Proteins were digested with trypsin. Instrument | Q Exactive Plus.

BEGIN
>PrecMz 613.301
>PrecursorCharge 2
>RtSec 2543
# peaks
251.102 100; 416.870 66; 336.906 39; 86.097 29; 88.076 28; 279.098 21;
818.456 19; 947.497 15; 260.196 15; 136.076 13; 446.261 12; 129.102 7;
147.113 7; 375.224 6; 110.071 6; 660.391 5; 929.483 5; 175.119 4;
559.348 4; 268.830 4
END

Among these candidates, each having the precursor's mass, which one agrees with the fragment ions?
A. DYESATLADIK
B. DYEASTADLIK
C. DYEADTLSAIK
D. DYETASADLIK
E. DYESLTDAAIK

Choice A (DYESATLADIK). Match counts for b and y ions: 9 for A, 7 for B, 5 for C, 6 for D and 5 for E.

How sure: almost certain
Peak identities: 86.097: immonium L/I | 129.102: y1-H2O | 136.076: immonium Y | 147.113: y1 | 251.102: a2 | 260.196: y2 | 279.098: b2 | 375.224: y3 | 446.261: y4 | 559.348: y5 | 660.391: y6 | 818.456: y8 | 929.483: y9-H2O | 947.497: y9